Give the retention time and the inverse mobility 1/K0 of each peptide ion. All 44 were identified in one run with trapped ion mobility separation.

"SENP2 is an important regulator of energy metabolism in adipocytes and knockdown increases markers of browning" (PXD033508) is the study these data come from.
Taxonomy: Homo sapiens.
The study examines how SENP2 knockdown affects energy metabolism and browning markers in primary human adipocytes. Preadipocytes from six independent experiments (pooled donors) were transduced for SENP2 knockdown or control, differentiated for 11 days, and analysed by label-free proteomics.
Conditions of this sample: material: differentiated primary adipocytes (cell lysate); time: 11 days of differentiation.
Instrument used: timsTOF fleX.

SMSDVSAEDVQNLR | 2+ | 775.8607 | 25.1 min | 0.993
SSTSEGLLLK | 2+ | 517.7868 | 19.9 min | 0.824
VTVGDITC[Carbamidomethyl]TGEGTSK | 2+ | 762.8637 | 16.5 min | 0.982
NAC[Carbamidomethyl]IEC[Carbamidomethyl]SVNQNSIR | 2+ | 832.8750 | 14.4 min | 1.015
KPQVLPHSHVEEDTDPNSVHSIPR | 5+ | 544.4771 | 9.4 min | 0.873
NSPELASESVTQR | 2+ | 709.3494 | 9.5 min | 0.949
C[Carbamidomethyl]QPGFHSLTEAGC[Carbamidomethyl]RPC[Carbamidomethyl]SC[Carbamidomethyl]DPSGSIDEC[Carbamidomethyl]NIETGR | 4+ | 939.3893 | 26.8 min | 0.884
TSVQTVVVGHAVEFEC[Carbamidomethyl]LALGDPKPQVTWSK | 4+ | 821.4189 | 64.3 min | 0.988
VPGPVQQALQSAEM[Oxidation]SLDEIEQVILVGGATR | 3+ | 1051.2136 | 81.5 min | 1.199
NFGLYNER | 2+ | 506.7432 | 22.2 min | 0.835
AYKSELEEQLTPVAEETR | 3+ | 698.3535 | 30.4 min | 0.866
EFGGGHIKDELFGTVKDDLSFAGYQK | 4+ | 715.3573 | 56.9 min | 0.914
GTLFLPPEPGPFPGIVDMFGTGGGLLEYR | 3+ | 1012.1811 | 80.4 min | 0.990
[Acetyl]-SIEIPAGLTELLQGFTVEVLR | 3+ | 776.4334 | 82.8 min | 1.022
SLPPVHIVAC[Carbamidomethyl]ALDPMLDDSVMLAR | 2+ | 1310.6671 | 78.4 min | 1.376
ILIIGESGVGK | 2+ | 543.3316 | 31.4 min | 0.860
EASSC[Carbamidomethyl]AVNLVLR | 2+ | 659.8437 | 33.1 min | 0.974
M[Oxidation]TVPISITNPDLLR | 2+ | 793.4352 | 47.0 min | 1.019
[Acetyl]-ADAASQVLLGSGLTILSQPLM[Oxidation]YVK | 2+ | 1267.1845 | 80.9 min | 1.523
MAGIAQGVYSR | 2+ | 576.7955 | 18.4 min | 0.872
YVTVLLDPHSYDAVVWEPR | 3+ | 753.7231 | 63.3 min | 0.903
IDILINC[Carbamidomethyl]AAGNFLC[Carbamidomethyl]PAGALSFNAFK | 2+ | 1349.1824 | 79.6 min | 1.364
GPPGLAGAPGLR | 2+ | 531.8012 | 21.7 min | 0.851
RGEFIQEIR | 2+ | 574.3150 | 17.6 min | 0.878
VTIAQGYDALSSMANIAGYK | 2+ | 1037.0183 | 72.8 min | 1.160
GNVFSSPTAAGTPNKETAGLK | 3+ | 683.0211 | 18.5 min | 0.847
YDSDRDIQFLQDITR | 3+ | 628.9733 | 51.7 min | 0.799
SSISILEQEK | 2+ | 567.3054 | 24.0 min | 0.852
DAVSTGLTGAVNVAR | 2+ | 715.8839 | 30.0 min | 0.955
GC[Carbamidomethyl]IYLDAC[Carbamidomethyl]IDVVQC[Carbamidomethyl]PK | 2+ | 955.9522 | 47.3 min | 1.114
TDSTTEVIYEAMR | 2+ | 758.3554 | 43.8 min | 0.994
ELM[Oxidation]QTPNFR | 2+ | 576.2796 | 13.0 min | 0.863
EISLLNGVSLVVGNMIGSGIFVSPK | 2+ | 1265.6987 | 81.1 min | 1.309
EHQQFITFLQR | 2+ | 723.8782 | 39.5 min | 0.973
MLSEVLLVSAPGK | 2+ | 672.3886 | 45.9 min | 0.940
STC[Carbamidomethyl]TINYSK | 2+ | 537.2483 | 5.7 min | 0.832
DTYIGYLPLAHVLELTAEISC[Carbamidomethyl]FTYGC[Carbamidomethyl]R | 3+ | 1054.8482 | 80.8 min | 1.012
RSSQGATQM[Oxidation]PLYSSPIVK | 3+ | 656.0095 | 18.0 min | 0.833
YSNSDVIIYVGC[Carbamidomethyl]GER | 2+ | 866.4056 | 36.6 min | 1.052
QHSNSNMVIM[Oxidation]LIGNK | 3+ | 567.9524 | 36.2 min | 0.819
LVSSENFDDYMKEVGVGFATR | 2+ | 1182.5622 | 61.4 min | 1.246
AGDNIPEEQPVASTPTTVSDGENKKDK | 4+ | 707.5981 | 10.7 min | 0.884
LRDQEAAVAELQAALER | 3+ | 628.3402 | 52.8 min | 0.921
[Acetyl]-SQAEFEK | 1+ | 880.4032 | 8.2 min | 1.098